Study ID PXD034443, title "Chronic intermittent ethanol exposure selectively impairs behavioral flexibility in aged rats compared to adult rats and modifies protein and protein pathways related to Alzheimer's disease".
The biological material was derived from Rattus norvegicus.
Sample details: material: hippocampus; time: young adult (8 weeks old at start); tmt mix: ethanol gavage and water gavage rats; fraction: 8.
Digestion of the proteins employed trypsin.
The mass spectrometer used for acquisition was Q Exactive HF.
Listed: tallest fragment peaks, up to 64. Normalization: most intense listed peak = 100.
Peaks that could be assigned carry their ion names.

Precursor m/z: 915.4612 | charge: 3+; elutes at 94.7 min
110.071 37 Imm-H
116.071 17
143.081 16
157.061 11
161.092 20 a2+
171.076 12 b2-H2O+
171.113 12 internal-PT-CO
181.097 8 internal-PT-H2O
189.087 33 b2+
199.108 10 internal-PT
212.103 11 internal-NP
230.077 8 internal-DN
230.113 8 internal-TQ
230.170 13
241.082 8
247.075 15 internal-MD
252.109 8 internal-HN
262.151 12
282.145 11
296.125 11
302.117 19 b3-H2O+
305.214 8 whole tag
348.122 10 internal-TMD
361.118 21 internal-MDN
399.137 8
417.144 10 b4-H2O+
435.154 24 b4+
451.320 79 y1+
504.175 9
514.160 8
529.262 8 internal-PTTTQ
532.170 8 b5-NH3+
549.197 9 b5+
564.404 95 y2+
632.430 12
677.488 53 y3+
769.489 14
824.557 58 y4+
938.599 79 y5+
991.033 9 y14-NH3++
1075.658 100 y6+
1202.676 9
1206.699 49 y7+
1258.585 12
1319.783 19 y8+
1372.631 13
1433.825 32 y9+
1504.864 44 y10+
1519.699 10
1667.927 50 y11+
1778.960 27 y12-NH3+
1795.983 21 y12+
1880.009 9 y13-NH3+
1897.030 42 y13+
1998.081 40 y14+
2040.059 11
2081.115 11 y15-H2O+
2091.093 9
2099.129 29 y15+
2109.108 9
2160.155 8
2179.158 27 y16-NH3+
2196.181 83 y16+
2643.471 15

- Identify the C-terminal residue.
  Lysine [K].

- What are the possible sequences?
  STMDNPTTTQYANLMHNFILK[+304.2071] (0.99)